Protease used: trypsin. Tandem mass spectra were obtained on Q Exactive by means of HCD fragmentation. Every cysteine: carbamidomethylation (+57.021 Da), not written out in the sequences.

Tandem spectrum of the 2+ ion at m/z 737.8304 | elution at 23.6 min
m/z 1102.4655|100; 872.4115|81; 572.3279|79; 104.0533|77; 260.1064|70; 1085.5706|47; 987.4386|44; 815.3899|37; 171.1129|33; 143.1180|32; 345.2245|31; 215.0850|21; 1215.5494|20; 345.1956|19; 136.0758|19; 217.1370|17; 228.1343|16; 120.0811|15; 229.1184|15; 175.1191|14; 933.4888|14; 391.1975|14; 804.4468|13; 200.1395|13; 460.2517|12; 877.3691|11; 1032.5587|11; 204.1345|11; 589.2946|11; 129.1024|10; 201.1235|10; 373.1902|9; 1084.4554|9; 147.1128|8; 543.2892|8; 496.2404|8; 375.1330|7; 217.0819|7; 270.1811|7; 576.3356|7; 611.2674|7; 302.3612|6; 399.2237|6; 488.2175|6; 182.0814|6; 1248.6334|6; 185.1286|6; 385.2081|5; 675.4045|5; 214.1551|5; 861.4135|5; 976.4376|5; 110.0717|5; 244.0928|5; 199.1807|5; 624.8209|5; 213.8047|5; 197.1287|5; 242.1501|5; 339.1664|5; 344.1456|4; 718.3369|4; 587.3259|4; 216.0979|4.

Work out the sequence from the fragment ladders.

The precursor at m/z 737.8304 with charge 2+ has a neutral mass of 1473.646 Da.

Starting from water plus a proton (19.018), the y series reads from the C-terminus:
y1 175.1191: +156.1013 = R
y3 345.2245: +170.1054 = tentatively A + V, or G + L/I, order unknown
y4 460.2517: +115.0272 = D
y5 589.2946: +129.0429 = E
y6 718.3369: +129.0423 = E
y7 815.3899: +97.0530 = P
y8 872.4115: +57.0216 = G
y9 987.4386: +115.0271 = D
y10 1102.4655: +115.0269 = D
y11 1215.5494: +113.0839 = L/I
Subtracting the last y ion from MH+: 259.10 = tentatively C(+57.02) + V, or M + Q, order unknown

Take a proton (1.007) as the start and read the b series from the N-terminus:
b? 260.1064: +259.0991 = tentatively C(+57.02) + V, or M + Q, order unknown
b? 373.1902: +113.0838 = L/I
b? 488.2175: +115.0273 = D

From these steps alone: <259.0991>LDDGPEED<170.1054>R. L = Leu or Ile.

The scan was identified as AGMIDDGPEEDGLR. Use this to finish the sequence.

259.0991 Da is AGM, whose residues add up to 259.099.
170.1054 Da is GL, whose residues add up to 170.106.
Peptide mass: 1473.641 Da (calculated).

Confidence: secure, 99%
Assigned peaks: {"104.05": "immonium M", "143.12": "int. GL-28", "171.11": "int. GL", "175.12": "y1", "201.12": "int. ID-28", "229.12": "int. ID", "260.11": "b3", "344.15": "int. IDD", "345.20": "a4", "345.22": "y3", "373.19": "b4", "460.25": "y4", "488.22": "b5", "589.29": "y5", "718.34": "y6", "815.39": "y7", "872.41": "y8", "987.44": "y9", "1084.46": "y10-18", "1102.47": "y10", "1215.55": "y11"}